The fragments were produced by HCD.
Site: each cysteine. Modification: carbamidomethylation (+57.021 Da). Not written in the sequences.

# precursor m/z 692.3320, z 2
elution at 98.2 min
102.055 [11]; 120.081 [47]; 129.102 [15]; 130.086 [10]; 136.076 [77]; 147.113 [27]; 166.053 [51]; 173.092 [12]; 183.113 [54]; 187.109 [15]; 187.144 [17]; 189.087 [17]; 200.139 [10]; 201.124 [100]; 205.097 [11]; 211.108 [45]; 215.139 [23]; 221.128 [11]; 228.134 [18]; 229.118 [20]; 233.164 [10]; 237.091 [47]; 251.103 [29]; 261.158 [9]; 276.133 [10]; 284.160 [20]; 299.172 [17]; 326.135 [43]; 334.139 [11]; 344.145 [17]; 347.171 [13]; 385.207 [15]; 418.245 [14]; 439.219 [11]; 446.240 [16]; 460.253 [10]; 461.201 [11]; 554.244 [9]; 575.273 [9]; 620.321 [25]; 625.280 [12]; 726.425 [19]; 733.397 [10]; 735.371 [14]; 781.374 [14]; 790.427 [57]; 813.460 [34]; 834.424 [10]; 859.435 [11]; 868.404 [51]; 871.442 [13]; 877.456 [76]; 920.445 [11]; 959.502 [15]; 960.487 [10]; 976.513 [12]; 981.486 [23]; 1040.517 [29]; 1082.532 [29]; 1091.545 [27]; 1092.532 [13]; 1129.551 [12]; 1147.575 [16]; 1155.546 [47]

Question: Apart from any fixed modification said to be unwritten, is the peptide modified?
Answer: Yes, it is modified: oxidation on M12.

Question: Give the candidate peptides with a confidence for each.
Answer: EVDYSGLRVQAM(+15.99)
Estimated confidence: 0.99

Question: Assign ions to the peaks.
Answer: 166.053 y1, 237.091 y2, 620.321 y5, 733.397 y6, 790.427 y7, 877.456 y8, 1040.517 y9, 1155.546 y10, 229.118 b2, 344.145 b3, 920.445 b8, 1147.575 b10, 173.092 y2-CH4SO, 726.425 y7-CH4SO, 813.460 y8-CH4SO, 859.435 y8-H2O, 1091.545 y10-CH4SO, 211.108 b2-H2O, 326.135 b3-H2O, 1129.551 b10-H2O, 102.055 a1, 201.124 a2, 200.139 VQ-CO internal, 228.134 VQ internal, 251.103 YS internal, 299.172 VQA internal, 136.076 Y immonium

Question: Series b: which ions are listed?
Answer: b2, b3, b8 and b10.